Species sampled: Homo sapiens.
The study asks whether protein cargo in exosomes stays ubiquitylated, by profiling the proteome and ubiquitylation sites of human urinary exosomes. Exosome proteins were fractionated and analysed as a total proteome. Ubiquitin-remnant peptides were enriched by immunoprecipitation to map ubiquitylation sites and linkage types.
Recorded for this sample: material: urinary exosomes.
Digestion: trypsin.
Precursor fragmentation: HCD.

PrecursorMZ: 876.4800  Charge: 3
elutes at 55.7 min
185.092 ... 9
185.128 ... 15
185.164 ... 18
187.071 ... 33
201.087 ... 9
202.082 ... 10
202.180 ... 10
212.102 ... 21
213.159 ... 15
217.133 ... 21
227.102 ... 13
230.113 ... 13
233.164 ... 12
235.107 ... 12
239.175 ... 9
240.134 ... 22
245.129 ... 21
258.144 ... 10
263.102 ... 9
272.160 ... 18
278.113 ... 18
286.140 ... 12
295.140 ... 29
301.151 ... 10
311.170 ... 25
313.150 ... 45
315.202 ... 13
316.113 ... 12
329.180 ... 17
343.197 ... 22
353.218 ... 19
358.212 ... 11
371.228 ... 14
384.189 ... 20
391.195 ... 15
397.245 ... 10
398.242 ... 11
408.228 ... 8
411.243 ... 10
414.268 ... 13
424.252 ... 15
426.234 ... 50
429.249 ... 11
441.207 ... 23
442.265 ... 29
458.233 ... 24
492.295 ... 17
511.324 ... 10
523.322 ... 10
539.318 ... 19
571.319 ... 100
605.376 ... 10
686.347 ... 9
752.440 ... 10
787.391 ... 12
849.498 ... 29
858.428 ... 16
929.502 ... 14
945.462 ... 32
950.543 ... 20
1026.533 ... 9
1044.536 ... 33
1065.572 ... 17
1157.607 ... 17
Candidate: VASALVPSQLIYN(deam)LIVSATDLGPER (about even, 45%); or VASALVPSQ(deam)LIYNLIVSATDLGPER (about even, 40%)
Localization is not certain.
From protein: Protocadherin Fat 4 (FAT4, Q6V0I7)
Position in protein: 1586-1610
Neutral mass: 2626.418 Da
Ion assignments, assuming the first:
185.092 ... 9 unknown
185.128 ... 15 unknown
185.164 ... 18 unknown
187.071 ... 33 unknown
201.087 ... 9 unknown
202.082 ... 10 unknown
202.180 ... 10 unknown
212.102 ... 21 internal-ASA-H2O
213.159 ... 15 unknown
217.133 ... 21 unknown
227.102 ... 13 unknown
230.113 ... 13 internal-ASA
233.164 ... 12 unknown
235.107 ... 12 unknown
239.175 ... 9 unknown
240.134 ... 22 b(3)-H2O
245.129 ... 21 unknown
258.144 ... 10 b(3)
263.102 ... 9 unknown
272.160 ... 18 internal-SAL
278.113 ... 18 unknown
286.140 ... 12 internal-DLG
295.140 ... 29 internal-PSQ-H2O
301.151 ... 10 unknown
311.170 ... 25 b(4)-H2O
313.150 ... 45 internal-PSQ
315.202 ... 13 unknown
316.113 ... 12 unknown
329.180 ... 17 b(4)
343.197 ... 22 internal-ASAL
353.218 ... 19 unknown
358.212 ... 11 unknown
371.228 ... 14 internal-SALV
384.189 ... 20 y(3)-NH3
391.195 ... 15 unknown
397.245 ... 10 internal-LVPS
398.242 ... 11 unknown
408.228 ... 8 unknown
411.243 ... 10 unknown
414.268 ... 13 a(5)
424.252 ... 15 b(5)-H2O
426.234 ... 50 internal-PSQL
429.249 ... 11 unknown
441.207 ... 23 y(4)-NH3
442.265 ... 29 b(5)
458.233 ... 24 y(4)
492.295 ... 17 unknown
511.324 ... 10 unknown
523.322 ... 10 b(6)-H2O
539.318 ... 19 internal-PSQLI
571.319 ... 100 y(5)
605.376 ... 10 unknown
686.347 ... 9 y(6)
752.440 ... 10 unknown
787.391 ... 12 y(7)
849.498 ... 29 unknown
858.428 ... 16 y(8)
929.502 ... 14 unknown
945.462 ... 32 y(9)
950.543 ... 20 unknown
1026.533 ... 9 y(10)-H2O
1044.536 ... 33 y(10)
1065.572 ... 17 unknown
1157.607 ... 17 y(11)